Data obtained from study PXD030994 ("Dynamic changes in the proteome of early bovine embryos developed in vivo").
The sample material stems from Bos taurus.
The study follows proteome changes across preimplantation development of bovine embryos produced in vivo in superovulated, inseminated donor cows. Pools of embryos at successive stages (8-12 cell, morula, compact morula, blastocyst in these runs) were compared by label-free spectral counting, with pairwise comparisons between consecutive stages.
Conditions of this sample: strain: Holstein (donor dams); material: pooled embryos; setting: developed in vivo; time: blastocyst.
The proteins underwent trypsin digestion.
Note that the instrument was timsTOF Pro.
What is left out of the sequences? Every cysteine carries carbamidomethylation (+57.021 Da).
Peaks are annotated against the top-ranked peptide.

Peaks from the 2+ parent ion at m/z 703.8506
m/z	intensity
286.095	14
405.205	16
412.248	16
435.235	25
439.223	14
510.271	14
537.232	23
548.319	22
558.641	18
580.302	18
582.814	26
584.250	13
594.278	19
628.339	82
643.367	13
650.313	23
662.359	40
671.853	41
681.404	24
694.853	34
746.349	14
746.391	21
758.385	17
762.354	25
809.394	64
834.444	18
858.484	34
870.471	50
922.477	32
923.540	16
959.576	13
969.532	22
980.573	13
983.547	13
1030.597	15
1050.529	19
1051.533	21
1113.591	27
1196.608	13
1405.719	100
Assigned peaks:
435.235,y3
548.319,y4
662.359,y5
809.394,y6
405.205,y6^2
922.477,y7
1050.529,y8
858.484,y7-CH4SO
580.302,b6-H2O
671.853,precursor-CH4SO^2
694.853,precursor-H2O^2
1051.533,y8 13C
Matches:
  GEGLQLM(+15.99)NLM(+15.99)LR (confidence 99%)
PTMs: oxidation on M7 and oxidation on M10; Chemical formula: C58H103N17O19S2; Calculated mass: 1405.7058 Da; Error: -13.6 ppm; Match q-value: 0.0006; Source protein: Beta-catenin-like protein 1 (CTNNBL1, O62703); Residues: 333-344; Taxon: Bos taurus; Measured neutral mass: 1405.687 Da